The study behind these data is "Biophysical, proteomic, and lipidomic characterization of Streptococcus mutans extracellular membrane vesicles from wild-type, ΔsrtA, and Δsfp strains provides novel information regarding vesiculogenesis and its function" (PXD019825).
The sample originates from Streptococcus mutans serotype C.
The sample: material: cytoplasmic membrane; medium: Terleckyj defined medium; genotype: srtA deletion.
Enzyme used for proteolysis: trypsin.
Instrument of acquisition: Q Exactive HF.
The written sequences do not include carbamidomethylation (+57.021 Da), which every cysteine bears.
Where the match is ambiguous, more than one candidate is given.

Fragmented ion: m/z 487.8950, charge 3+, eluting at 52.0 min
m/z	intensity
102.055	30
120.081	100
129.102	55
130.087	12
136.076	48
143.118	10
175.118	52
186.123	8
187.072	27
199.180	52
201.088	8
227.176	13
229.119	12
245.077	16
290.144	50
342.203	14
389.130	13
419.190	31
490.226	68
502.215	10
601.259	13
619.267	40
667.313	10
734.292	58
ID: IIDASDIDEAEDR
Chance of being right: 99%
Runners-up: none in contention
Elemental formula: C59H96N16O27
Calculated monoisotopic mass: 1460.6631 Da
Bond coverage: 8 of 12
Protein: ATP-dependent zinc metalloprotease FtsH (ftsH, A0AAX1K1F0)
Species: Streptococcus mutans
What each peak is:
ion	m/z
immonium E	102.055
y1	175.118
int(DA)	187.072
a2	199.180
int(EA)	201.088
b2	227.176
int(ID)	229.119
int(DE)	245.077
y2	290.144
b3	342.203
int(DASD)	389.130
y3	419.190
y4	490.226
y5-H2O	601.259
y5	619.267
y6	734.292